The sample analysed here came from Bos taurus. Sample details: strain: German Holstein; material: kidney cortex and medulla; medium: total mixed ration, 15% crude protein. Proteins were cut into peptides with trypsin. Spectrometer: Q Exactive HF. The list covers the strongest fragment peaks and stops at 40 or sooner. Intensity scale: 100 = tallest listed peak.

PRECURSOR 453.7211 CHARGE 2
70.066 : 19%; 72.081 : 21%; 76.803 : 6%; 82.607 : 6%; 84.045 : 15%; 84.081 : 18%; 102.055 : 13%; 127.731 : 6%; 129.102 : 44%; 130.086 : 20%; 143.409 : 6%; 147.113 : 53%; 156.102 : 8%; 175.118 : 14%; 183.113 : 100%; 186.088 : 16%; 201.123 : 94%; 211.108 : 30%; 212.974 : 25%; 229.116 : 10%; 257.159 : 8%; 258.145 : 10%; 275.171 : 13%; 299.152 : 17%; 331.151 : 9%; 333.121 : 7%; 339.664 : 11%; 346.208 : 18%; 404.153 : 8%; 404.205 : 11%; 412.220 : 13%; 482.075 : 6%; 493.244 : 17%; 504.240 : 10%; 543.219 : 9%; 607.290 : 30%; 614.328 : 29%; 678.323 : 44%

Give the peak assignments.
y1: 147.113
y2: 275.171
y3: 346.208
y4: 493.244
y5: 607.290
y6: 678.323
y6(2+): 339.664
b2: 229.116
y1-H2O: 129.102
y1-NH3: 130.086
y2-H2O: 257.159
y2-NH3: 258.145
y6-CH4SO: 614.328
y6-NH3(2+): 331.151
b2-H2O: 211.108
b5-H2O: 543.219
a1: 102.055
a2: 201.123
internal AN: 186.088
internal ANM[+15.9949]: 333.121
imm V: 72.081
imm E-H2O: 84.045
imm K-NH3: 84.081

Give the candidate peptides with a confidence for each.
EVANM[+15.9949]AQK (confidence 99%)

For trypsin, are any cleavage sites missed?
Count: 0.

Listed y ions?
y1, y2, y3, y4, y5 and y6.

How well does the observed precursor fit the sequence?
The calculated m/z comes out at 453.7211, for an error of 0.0 ppm.

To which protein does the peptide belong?
Glutathione S-transferase A4 (GSTA4, Q5E9G0), residues 120 to 127.